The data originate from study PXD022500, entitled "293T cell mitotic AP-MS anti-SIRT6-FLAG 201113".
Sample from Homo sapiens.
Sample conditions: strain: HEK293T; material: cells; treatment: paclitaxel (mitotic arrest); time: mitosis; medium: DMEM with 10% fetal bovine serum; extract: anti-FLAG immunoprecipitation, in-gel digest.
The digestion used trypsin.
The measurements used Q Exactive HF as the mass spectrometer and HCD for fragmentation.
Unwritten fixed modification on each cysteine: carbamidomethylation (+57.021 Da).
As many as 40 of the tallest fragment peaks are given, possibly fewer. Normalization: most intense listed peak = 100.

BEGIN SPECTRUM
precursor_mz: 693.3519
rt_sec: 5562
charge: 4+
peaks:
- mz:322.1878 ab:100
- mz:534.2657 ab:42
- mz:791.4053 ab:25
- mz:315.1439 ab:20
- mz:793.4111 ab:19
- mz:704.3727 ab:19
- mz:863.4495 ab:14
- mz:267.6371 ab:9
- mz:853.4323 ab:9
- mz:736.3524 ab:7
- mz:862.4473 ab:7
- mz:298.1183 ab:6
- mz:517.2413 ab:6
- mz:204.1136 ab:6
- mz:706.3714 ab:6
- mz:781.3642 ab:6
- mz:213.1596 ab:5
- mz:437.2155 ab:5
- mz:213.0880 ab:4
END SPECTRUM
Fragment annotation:
- 322.1878: b3
- 437.2155: y7-NH3^2
Sequences that fit:
1) HAIGNRKGCGEQVLSSVSENVEPFR	very low, 25%
Precursor neutral mass: 2769.378 Da